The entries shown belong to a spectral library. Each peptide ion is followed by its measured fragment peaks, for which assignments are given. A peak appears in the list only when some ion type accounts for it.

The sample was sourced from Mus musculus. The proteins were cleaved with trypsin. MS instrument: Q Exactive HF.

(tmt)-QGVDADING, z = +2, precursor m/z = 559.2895
101.072 / 1 "immonium Q",
159.077 / 6 "internal DA-CO",
172.072 / 5 "y2-H2O+",
173.056 / 25 "y2-NH3+",
187.072 / 10 "internal DA",
190.083 / 20 "y2+",
201.124 / 9 "internal DI-CO",
228.135 / 5 "internal IN",
229.119 / 2 "internal DI",
230.171 / 34 "whole tag",
302.099 / 3 "internal DAD",
330.235 / 7 "a1+",
358.230 / 21 "b1+",
415.252 / 17 "b2+",
486.324 / 7 "a3+",
514.320 / 16 "b3+",
629.348 / 47 "b4+",
672.391 / 2 "a5+",
700.384 / 10 "b5+",
797.399 / 3 "b6-H2O+",
798.383 / 3 "b6-NH3+",
815.412 / 100 "b6+",
900.501 / 1 "a7+",
928.493 / 3 "b7+"
Est. probability: 0.99

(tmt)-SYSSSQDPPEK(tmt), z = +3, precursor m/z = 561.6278
101.072 / 3 "immonium Q",
136.076 / 14 "immonium Y",
216.099 / 3 "internal SQ",
230.171 / 100 "whole tag",
244.093 / 4 "internal QD",
301.690 / 44 "y3++",
317.202 / 12 "b1+",
350.216 / 41 "y4++",
376.277 / 39 "y1+",
480.265 / 16 "b2+",
487.312 / 9 "y2-H2O+",
505.320 / 25 "y2+",
567.299 / 18 "b3+",
602.373 / 64 "y3+",
626.335 / 3 "a4+",
636.320 / 10 "b4-H2O+",
654.332 / 17 "b4+",
699.426 / 27 "y4+",
741.361 / 5 "b5+",
984.451 / 19 "b7+"
Est. probability: 0.99

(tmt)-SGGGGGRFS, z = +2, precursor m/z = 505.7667
106.050 / 5 "y1+",
112.088 / 13 "immonium R-NH3",
120.081 / 74 "immonium F",
230.171 / 100 "whole tag",
253.118 / 7 "y2+",
289.208 / 15 "a1+",
317.203 / 11 "b1+",
379.711 / 35 "b7++",
431.245 / 4 "b3+",
444.733 / 4 "b8-NH3++",
488.268 / 12 "b4+",
496.761 / 14 "parent-H2O++",
545.289 / 13 "b5+",
602.309 / 16 "b6+",
694.325 / 6 "y8+",
741.386 / 22 "b7-NH3+"
Est. probability: 0.99

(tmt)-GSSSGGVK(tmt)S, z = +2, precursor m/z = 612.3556
230.171 / 100 "whole tag",
287.193 / 13 "b1+",
374.227 / 5 "b2+",
433.263 / 5 "a3+",
461.258 / 5 "b3+",
463.308 / 16 "y2+",
559.835 / 5 "b8++",
560.338 / 5 "b8++ 13C",
603.352 / 15 "parent-H2O++",
662.333 / 17 "b6+",
676.421 / 6 "y5+",
733.409 / 12 "a7+",
761.401 / 15 "b7+",
763.459 / 4 "y6+",
850.487 / 5 "y7+"
Est. probability: 0.99